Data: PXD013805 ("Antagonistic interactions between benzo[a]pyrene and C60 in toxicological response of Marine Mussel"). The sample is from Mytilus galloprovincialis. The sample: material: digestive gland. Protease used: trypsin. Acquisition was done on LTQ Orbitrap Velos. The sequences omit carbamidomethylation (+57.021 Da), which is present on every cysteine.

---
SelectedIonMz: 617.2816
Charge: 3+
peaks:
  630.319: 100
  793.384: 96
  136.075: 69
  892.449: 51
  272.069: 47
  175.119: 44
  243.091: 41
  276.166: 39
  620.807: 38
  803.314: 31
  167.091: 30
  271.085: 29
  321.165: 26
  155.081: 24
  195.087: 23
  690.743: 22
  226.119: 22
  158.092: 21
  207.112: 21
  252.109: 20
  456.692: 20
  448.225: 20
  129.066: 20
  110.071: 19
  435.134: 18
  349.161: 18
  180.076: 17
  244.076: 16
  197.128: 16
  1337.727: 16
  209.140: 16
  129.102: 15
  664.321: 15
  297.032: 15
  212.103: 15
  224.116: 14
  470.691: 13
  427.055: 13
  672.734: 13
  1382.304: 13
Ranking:
1. QCYASPGGHVYPQETR (90%)
Modifications: only the fixed ones
Mass error: +0.9 ppm
Intensity explained: 70%
Protein: Thioredoxin peroxidase (MGAL_10B074677, A0A8B6GQK5)
Protein positions: 35-50
Organism: Mytilus galloprovincialis
Order not fixed by the main ion series: Q1-A4, P6-H9, P12-E14
Identified fragments: 110.071: imm H, 136.075: imm Y, 155.081: internal PG, 158.092: y1-17, 167.091: internal GH-28, 175.119: y1, 195.087: internal GH, 212.103: internal PGG, 226.119: internal PQ, 252.109: internal GGH, 271.085: b2-18, 272.069: b2-17, 276.166: y2, 349.161: internal PGGH, 435.134: b3-17, 470.691: b9-18^2, 620.807: y11^2, 630.319: y5, 664.321: y12^2, 793.384: y6, 803.314: b8-18, 892.449: y7